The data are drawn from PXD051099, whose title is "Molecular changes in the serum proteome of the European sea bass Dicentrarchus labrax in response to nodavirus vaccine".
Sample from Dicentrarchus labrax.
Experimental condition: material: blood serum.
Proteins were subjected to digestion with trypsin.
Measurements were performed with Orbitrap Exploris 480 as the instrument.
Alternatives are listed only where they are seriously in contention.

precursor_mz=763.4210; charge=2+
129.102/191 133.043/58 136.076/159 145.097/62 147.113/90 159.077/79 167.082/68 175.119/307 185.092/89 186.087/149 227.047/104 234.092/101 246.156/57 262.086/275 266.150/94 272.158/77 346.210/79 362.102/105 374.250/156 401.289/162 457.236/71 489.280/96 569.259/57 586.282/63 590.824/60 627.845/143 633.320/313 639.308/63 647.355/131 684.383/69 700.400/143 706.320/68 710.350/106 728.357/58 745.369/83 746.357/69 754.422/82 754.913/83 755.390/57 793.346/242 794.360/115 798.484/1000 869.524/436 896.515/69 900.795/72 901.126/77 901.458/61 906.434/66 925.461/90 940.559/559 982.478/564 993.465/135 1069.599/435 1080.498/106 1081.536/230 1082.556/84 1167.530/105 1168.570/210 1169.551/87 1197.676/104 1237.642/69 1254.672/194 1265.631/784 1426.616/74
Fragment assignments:
y1 +R	175.119
y2 +A	246.156
y3 +K	374.250
y4 +D	489.280
y7 +PLV	798.484
y8 +A	869.524
y9 +A	940.559
y10 +E	1069.599
y11 +Q	1197.676
y12 +G	1254.672
y12(2+)	627.845
y13(2+) +L	684.383
b2 +TG	159.077
b3 +L	272.158
b5 +GQ	457.236
b6 +E	586.282
b8 +AA	728.357
y11-NH3(2+)	590.824
y12-NH3	1237.642
b6-NH3	569.259
b7-H2O	639.308
b8-H2O	710.350
precursor-H2O(2+)	754.422
precursor-NH3(2+)	754.913
internal-GQ	186.087
Candidates: {"TGLGQEAAPLVDKAR": "secure, 99%"}
Monoisotopic mass: 1524.8260 Da | Explained intensity: 45% | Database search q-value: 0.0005 | Precursor neutral mass: 1524.827 Da | Peptide ends: one end was not made by the enzyme